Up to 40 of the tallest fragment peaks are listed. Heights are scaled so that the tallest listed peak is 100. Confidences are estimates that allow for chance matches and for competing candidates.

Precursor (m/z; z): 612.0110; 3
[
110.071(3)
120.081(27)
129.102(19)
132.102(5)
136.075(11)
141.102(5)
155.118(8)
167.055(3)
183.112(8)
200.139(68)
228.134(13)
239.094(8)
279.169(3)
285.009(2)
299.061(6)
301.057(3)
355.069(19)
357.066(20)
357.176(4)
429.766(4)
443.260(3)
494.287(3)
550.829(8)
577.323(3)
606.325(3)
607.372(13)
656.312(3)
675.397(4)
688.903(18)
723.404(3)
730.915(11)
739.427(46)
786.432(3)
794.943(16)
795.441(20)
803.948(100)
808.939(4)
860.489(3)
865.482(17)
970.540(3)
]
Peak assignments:
429.766 → y7(2+)
494.287 → y8(2+) +E
550.829 → y9(2+) +L
607.372 → y10(2+) +L
688.903 → y11(2+) +Y
739.427 → y12(2+) +T
803.948 → y13(2+) +E
860.489 → y14(2+) +I
228.134 → b2 +NI
357.176 → b3 +E
970.540 → y8-17
730.915 → y12-17(2+)
794.943 → y13-18(2+)
795.441 → y13-17(2+)
200.139 → a2
136.075 → imm Y
ID: NIETYLLEKSRAIRQ [near certain, 99%]
Modified residues: none
Molecular formula: C80H136N24O25
Monoisotopic mass: 1833.0108 Da
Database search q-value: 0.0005
Precursor neutral mass: 1833.011 Da

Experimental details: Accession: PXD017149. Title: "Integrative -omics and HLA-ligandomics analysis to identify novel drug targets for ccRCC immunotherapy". This sample is of Homo sapiens origin. Sample details: material: tumor tissue; clinical group: clear cell renal cell carcinoma; extract: HLA class II peptides (Tü39 and L243 immunoprecipitation). These peptides were analyzed without prior protease digestion. Recorded with HCD fragmentation (instrument: LTQ Orbitrap).